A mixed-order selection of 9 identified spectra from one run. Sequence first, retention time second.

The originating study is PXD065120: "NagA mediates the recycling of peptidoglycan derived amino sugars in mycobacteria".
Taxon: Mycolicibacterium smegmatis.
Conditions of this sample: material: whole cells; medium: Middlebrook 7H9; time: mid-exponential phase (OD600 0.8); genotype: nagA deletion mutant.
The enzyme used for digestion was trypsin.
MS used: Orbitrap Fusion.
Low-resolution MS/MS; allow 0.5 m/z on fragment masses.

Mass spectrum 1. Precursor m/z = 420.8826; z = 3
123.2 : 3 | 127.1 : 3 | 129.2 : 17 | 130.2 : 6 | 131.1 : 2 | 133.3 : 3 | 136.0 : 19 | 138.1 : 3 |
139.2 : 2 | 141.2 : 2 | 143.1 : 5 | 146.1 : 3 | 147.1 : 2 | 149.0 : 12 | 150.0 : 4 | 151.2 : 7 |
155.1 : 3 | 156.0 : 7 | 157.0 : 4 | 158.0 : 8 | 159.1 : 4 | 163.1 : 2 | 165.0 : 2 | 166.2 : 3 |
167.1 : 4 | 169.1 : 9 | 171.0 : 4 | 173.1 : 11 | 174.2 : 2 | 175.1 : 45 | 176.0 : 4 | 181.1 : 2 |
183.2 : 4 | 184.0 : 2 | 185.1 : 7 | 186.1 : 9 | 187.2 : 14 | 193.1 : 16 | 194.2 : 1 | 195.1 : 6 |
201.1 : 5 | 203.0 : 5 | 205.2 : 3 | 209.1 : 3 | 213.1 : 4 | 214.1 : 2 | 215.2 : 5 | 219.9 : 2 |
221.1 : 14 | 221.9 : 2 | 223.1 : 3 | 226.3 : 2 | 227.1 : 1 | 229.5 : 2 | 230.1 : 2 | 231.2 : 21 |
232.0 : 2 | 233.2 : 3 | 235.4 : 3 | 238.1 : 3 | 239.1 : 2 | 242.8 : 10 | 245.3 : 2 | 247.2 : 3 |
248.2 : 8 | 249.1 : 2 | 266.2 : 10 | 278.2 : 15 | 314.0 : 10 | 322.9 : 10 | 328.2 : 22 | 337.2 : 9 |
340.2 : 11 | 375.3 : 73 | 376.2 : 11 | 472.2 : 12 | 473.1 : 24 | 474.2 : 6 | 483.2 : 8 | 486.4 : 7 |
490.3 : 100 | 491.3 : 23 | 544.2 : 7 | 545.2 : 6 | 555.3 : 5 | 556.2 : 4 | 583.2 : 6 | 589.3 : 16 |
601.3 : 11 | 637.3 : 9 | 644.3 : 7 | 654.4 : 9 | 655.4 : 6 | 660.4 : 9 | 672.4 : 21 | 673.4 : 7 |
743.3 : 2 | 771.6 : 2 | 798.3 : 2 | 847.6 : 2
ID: KHGYDAVDSIR
How sure: 99%
Fragment ions: {"175.1": "y1", "375.3": "y3", "490.3": "y4", "589.3": "y5", "660.4": "y6", "266.2": "b2", "486.4": "b4", "601.3": "b5", "672.4": "b6", "583.2": "b5-H2O", "136.0": "imm. Y", "376.2": "y3 isotope", "491.3": "y4 isotope", "673.4": "b6 isotope"}
Recorded at 23.6 min

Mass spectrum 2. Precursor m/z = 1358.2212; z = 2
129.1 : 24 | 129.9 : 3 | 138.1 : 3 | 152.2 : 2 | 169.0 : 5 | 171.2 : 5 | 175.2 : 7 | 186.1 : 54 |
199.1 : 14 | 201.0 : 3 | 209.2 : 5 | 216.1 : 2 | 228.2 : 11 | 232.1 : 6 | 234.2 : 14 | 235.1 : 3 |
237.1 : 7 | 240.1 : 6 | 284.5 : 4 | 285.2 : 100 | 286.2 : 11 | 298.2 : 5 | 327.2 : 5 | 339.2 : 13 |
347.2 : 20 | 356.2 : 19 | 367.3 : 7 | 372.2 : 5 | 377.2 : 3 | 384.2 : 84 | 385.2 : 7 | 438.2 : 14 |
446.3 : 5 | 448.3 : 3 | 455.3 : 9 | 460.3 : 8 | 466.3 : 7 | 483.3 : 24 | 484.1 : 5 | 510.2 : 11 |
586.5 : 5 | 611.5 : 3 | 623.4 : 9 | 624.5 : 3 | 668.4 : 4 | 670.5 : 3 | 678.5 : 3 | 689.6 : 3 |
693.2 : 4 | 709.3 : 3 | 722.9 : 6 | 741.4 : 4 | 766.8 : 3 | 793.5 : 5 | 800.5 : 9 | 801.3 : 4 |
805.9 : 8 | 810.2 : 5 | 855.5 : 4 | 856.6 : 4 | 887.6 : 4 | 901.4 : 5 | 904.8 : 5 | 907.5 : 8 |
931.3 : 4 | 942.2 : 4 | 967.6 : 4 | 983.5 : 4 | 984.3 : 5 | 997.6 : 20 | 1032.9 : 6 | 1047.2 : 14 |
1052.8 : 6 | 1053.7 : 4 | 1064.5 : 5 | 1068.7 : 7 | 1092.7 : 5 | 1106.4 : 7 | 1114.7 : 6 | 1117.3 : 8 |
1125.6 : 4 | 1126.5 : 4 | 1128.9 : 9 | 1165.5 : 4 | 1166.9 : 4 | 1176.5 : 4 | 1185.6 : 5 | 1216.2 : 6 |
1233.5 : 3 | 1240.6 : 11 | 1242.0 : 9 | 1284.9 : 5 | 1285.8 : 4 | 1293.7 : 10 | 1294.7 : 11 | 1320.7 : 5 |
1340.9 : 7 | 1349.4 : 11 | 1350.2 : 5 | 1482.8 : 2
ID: GQVVVKPGTTTPHTEFEGQVYILSK
How sure: 99%
Fragment ions: {"234.2": "y2", "347.2": "y3", "460.3": "y4", "623.4": "y5", "907.5": "y8", "1117.3": "y20++", "1216.2": "y22++", "186.1": "b2", "285.2": "b3", "384.2": "b4", "483.3": "b5", "611.5": "b6", "967.6": "b10", "1068.7": "b11", "997.6": "b19++", "1047.2": "b20++", "129.1": "y1-H2O", "216.1": "y2-H2O", "1294.7": "y11-H2O", "169.0": "b2-NH3", "367.3": "b4-NH3", "466.3": "b5-NH3", "356.2": "a4", "455.3": "a5", "1349.4": "precursor-H2O++", "385.2": "b4 isotope", "484.1": "b5 isotope", "624.5": "y5 isotope"}
Recorded at 55.1 min

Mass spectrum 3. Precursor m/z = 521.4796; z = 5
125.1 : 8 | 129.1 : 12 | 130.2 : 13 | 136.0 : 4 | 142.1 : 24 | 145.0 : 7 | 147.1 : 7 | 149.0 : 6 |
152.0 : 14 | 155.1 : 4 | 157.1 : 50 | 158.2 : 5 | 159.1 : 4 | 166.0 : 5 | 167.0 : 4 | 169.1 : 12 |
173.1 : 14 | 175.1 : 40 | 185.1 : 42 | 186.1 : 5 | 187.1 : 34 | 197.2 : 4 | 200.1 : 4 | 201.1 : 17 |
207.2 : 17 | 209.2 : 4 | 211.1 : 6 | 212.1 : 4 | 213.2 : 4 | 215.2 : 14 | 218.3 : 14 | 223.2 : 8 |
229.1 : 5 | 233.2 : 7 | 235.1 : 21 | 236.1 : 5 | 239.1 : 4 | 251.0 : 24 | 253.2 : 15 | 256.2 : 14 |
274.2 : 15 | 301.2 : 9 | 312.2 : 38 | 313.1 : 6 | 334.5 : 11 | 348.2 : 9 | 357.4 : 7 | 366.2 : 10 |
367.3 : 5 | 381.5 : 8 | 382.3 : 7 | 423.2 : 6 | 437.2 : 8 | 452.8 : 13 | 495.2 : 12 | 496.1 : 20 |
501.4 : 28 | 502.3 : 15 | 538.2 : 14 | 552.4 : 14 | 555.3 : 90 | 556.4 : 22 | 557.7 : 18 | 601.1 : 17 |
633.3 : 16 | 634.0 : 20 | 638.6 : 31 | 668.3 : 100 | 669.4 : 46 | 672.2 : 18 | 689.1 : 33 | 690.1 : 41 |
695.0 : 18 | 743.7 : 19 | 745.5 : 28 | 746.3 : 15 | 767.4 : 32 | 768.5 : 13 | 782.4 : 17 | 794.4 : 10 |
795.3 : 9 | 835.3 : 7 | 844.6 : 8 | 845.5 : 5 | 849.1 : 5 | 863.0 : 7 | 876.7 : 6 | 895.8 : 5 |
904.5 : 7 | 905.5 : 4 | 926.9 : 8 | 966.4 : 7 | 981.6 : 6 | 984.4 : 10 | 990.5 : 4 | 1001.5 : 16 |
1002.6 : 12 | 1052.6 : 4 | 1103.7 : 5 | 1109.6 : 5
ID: LTTALHDLASTHIDLPHVIGGEHR
How sure: 99%
Fragment ions: {"175.1": "y1", "312.2": "y2", "555.3": "y5", "668.3": "y6", "767.4": "y7", "904.5": "y8", "452.8": "y8++", "1001.5": "y9", "501.4": "y9++", "672.2": "y12++", "984.4": "y18++", "1052.6": "y19++", "215.2": "b2", "745.5": "b14++", "423.2": "y3-H2O", "538.2": "y5-NH3", "197.2": "b2-H2O", "187.1": "a2", "157.1": "y1-H2O or y2++", "556.4": "y5 isotope", "669.4": "y6 isotope", "768.5": "y7 isotope", "905.5": "y8 isotope", "1002.6": "y9 isotope"}
Recorded at 61.9 min

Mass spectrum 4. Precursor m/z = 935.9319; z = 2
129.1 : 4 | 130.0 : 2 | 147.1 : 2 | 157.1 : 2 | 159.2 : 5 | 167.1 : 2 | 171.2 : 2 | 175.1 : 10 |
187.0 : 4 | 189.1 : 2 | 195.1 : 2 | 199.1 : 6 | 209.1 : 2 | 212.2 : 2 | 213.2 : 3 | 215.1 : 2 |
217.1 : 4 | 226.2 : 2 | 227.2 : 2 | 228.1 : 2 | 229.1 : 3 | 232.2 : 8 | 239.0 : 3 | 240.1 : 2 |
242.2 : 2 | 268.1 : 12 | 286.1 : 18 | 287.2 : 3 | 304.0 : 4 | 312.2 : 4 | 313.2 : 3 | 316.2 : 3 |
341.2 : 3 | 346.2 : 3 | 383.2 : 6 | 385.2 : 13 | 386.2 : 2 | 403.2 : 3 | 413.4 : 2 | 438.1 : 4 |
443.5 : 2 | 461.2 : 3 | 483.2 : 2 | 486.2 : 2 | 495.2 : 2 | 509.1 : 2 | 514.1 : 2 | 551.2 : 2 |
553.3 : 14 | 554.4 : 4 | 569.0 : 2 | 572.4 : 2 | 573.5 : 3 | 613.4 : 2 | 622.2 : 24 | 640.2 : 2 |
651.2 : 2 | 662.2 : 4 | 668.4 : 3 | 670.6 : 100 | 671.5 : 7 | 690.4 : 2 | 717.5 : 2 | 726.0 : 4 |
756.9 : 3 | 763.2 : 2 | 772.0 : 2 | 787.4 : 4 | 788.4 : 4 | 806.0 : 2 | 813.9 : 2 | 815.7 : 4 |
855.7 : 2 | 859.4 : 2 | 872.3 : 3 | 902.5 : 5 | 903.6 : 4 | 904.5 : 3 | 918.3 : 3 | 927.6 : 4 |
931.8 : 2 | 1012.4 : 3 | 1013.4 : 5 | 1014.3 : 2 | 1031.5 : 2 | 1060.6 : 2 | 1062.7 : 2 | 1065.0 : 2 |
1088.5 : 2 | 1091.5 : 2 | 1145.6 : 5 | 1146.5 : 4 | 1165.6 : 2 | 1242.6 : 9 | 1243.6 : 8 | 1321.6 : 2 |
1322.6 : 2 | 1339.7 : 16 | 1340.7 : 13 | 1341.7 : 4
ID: DTSVEPPGGESFDAVAHR
How sure: 99%
Fragment ions: {"175.1": "y1", "312.2": "y2", "383.2": "y3", "553.3": "y5", "668.4": "y6", "902.5": "y8", "1145.6": "y11", "1242.6": "y12", "622.2": "y12++", "1339.7": "y13", "670.6": "y13++", "217.1": "b2", "304.0": "b3", "403.2": "b4", "157.1": "y1-H2O", "1013.4": "y9-H2O", "199.1": "b2-H2O", "286.1": "b3-H2O", "385.2": "b4-H2O", "189.1": "a2", "386.2": "b4-H2O isotope", "554.4": "y5 isotope", "1014.3": "y9-H2O isotope", "1146.5": "y11 isotope", "1243.6": "y12 isotope", "1340.7": "y13 isotope"}
Recorded at 49.3 min

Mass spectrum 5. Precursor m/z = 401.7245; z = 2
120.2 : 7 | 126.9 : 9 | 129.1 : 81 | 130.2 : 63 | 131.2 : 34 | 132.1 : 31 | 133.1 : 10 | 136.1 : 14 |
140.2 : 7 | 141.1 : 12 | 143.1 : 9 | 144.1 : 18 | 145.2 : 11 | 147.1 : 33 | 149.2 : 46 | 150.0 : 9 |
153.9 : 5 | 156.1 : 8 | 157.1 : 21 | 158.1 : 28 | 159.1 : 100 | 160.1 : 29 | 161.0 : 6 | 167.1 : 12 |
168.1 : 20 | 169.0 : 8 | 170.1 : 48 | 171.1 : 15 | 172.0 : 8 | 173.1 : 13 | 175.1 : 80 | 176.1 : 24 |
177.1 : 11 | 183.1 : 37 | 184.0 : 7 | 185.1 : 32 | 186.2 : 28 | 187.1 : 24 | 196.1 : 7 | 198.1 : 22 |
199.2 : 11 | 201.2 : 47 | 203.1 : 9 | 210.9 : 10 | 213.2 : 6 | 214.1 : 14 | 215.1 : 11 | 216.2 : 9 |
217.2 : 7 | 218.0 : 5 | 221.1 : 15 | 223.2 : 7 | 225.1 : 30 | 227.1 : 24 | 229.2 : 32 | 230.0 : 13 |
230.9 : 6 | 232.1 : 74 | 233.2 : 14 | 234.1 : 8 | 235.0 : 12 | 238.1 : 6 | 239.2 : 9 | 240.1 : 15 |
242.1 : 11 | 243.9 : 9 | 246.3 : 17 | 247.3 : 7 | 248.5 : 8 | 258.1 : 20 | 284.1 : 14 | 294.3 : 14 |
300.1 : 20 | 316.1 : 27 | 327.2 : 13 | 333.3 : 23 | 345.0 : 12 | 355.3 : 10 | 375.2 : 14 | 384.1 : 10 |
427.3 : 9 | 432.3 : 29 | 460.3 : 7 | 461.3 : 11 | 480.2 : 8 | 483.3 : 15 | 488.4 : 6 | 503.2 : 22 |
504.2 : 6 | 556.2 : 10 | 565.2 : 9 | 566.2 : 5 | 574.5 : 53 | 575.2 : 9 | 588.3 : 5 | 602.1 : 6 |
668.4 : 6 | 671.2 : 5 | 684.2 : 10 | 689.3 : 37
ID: LDAAVSAR
How sure: 99%
Fragment ions: {"175.1": "y1", "246.3": "y2", "333.3": "y3", "432.3": "y4", "503.2": "y5", "574.5": "y6", "689.3": "y7", "229.2": "b2", "300.1": "b3", "158.1": "y1-NH3", "201.2": "a2", "504.2": "y5 isotope"}
Recorded at 23.2 min

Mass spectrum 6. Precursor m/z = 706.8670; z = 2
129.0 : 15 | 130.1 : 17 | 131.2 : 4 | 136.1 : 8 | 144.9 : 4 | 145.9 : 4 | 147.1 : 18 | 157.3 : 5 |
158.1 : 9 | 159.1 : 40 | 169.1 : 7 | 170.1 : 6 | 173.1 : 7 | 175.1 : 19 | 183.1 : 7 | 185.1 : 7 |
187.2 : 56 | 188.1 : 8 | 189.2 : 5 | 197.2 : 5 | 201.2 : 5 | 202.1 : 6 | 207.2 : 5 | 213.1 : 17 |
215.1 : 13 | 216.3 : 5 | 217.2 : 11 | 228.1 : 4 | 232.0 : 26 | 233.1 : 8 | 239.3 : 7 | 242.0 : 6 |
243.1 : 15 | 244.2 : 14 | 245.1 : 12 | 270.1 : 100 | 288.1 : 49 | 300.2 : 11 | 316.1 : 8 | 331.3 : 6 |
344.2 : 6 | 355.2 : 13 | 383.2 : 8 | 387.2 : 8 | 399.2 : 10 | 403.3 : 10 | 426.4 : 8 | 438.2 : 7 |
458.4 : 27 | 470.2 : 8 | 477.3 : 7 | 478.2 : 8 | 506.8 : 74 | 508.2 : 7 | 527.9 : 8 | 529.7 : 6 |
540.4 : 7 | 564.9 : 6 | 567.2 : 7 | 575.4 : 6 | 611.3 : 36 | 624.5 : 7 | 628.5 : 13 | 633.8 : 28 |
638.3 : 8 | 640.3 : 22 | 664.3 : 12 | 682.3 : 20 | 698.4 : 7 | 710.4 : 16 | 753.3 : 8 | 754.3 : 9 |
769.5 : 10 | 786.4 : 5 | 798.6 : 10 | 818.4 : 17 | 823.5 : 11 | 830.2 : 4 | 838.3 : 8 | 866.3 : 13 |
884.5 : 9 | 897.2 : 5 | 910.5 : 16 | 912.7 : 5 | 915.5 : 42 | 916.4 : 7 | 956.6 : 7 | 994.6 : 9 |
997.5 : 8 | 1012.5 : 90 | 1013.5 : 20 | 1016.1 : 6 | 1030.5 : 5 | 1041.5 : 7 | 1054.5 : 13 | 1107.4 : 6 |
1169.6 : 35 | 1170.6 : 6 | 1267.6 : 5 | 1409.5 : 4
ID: SVTLPPGADEDAIK
How sure: 99%
Fragment ions: {"147.1": "y1", "331.3": "y3", "575.4": "y5", "818.4": "y8", "915.5": "y9", "458.4": "y9++", "1012.5": "y10", "506.8": "y10++", "187.2": "b2", "288.1": "b3", "838.3": "b9", "129.0": "y1-H2O", "130.1": "y1-NH3", "243.1": "y2-NH3", "169.1": "b2-H2O", "270.1": "b3-H2O", "383.2": "b4-H2O", "159.1": "a2", "470.2": "a5", "1054.5": "a11", "916.4": "y9 isotope", "1013.5": "y10 isotope"}
Recorded at 49.3 min

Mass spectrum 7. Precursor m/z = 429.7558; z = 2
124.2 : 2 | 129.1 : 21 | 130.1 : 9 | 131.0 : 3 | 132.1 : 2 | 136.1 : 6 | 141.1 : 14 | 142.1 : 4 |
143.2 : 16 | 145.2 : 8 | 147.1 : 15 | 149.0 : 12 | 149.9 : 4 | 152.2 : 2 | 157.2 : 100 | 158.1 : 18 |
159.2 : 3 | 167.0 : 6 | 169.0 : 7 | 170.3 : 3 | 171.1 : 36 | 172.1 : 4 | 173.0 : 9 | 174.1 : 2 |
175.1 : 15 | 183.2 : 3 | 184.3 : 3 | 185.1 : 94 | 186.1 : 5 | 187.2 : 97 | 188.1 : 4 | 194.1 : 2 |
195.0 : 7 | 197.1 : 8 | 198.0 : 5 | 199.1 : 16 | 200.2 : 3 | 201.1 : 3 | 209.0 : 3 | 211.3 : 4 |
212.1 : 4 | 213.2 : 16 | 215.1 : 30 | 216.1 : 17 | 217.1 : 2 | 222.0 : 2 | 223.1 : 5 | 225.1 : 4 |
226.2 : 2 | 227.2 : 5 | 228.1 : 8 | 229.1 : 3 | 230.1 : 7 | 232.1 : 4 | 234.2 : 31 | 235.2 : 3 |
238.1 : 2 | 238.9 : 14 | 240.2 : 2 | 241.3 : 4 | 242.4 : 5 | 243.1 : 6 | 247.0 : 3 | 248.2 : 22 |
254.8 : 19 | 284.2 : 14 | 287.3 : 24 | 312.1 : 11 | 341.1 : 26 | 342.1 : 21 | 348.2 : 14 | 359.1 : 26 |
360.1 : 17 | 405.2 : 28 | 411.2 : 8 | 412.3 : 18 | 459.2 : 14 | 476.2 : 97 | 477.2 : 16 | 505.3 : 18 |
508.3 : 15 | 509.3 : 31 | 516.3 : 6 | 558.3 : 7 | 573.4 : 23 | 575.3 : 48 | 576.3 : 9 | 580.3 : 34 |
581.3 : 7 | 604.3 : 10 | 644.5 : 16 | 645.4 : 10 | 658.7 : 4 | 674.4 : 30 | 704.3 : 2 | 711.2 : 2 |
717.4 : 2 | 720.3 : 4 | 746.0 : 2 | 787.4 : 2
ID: ALVVAGNSK
How sure: 99%
Fragment ions: {"147.1": "y1", "234.2": "y2", "348.2": "y3", "405.2": "y4", "476.2": "y5", "575.3": "y6", "674.4": "y7", "185.1": "b2", "284.2": "b3", "129.1": "y1-H2O", "459.2": "y5-NH3", "157.2": "a2", "477.2": "y5 isotope", "576.3": "y6 isotope"}
Recorded at 24.0 min

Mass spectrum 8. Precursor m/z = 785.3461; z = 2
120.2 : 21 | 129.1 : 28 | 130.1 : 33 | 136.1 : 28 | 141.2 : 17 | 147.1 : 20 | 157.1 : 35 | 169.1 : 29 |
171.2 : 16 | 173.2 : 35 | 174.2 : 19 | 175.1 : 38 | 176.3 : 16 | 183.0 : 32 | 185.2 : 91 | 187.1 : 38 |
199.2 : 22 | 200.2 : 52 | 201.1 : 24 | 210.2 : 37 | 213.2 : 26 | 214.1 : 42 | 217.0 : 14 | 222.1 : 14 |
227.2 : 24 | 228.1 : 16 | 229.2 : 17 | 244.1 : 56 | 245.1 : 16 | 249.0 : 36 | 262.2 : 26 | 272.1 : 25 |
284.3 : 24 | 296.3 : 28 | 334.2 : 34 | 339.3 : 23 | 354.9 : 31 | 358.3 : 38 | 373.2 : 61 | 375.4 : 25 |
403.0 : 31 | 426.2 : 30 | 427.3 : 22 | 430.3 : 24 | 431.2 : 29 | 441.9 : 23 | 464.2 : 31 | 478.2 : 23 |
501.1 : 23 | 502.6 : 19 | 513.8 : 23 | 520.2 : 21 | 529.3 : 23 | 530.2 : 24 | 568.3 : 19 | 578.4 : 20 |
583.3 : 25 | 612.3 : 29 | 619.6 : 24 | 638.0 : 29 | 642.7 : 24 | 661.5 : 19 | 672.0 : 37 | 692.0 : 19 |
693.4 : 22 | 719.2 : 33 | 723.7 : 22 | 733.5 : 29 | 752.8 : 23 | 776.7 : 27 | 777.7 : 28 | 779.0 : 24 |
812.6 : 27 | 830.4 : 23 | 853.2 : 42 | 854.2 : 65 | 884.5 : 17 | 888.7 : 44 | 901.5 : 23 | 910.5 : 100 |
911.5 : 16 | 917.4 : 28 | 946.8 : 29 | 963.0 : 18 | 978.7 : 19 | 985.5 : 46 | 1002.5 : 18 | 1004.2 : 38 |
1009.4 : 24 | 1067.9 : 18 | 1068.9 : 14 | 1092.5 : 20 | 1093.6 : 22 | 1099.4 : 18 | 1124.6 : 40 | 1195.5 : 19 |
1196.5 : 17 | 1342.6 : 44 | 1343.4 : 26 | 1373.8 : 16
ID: QVFADVGMSDEESR
How sure: 99%
Fragment ions: {"175.1": "y1", "262.2": "y2", "520.2": "y4", "853.2": "y7", "910.5": "y8", "1009.4": "y9", "1124.6": "y10", "1195.5": "y11", "1342.6": "y12", "672.0": "y12++", "375.4": "b3", "157.1": "y1-H2O", "210.2": "b2-H2O", "358.3": "b3-NH3", "830.4": "b8-H2O", "917.4": "b9-H2O", "200.2": "a2", "776.7": "precursor-H2O++", "120.2": "imm. F", "911.5": "y8 isotope", "1196.5": "y11 isotope", "1343.4": "y12 isotope"}
Recorded at 50.8 min

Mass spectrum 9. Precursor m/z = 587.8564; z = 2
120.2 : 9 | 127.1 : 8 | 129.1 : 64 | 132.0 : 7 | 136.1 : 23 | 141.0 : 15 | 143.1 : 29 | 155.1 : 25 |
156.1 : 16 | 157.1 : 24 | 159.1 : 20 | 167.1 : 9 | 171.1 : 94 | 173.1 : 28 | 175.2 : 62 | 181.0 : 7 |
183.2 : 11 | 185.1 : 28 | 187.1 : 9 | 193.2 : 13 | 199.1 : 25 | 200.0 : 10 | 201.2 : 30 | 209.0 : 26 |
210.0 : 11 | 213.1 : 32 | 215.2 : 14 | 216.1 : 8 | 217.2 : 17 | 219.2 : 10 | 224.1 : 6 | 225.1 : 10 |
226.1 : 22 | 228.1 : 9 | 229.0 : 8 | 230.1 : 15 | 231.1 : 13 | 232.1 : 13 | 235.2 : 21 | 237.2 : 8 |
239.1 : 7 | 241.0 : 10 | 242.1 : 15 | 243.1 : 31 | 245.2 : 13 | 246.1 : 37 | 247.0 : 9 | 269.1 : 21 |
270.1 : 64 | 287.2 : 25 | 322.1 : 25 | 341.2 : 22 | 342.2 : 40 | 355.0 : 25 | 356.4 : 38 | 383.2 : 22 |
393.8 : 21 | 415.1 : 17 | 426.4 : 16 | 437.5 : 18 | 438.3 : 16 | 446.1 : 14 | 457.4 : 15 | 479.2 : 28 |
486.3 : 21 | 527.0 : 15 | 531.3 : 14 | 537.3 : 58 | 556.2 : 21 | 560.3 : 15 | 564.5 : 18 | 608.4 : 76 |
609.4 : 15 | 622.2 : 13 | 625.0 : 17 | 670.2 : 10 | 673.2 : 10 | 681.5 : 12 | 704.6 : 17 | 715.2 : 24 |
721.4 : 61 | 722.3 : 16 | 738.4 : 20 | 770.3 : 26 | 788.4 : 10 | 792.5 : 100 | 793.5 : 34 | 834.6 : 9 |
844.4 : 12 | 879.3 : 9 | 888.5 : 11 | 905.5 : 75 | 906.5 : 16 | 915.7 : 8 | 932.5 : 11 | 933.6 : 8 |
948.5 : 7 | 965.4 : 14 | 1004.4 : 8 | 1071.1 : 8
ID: AVVIAIAPQHR
How sure: 99%
Fragment ions: {"175.2": "y1", "537.3": "y4", "608.4": "y5", "721.4": "y6", "792.5": "y7", "905.5": "y8", "171.1": "b2", "270.1": "b3", "383.2": "b4", "157.1": "y1-H2O", "888.5": "y8-NH3", "143.1": "a2", "609.4": "y5 isotope", "722.3": "y6 isotope", "793.5": "y7 isotope", "906.5": "y8 isotope"}
Recorded at 34.4 min